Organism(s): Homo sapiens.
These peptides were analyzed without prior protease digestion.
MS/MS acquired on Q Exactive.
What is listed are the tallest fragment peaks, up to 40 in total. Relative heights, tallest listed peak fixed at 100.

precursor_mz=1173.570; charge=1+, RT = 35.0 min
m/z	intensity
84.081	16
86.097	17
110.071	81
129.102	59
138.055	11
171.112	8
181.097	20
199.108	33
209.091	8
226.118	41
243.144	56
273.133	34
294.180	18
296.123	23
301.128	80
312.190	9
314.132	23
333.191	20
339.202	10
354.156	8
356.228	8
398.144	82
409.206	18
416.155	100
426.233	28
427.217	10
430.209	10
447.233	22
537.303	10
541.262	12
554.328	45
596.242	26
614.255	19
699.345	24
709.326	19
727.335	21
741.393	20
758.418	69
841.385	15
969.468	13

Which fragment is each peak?
84.08 K-NH3 immonium, 86.10 L/I immonium, 110.07 H immonium, 171.11 PT-CO internal, 181.10 PT-H2O internal, 199.11 PT internal, 243.14 NK internal, 273.13 a2, 294.18 PTI-H2O internal, 296.12 DPT-H2O internal, 301.13 b2, 312.19 PTI internal, 314.13 DPT internal, 333.19 y2, 356.23 INK internal, 416.16 b3, 426.23 PTIN internal, 427.22 DPTI internal, 447.23 y3, 554.33 PTINK internal, 596.24 b5-H2O, 614.26 b5, 699.35 a6, 709.33 b6-H2O, 727.34 b6, 741.39 y6-NH3, 758.42 y6, 841.39 b7, 969.47 b8

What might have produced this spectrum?
HYDPTINKW
Reliability: firm

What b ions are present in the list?
b2, b3, b5, b6, b7 and b8.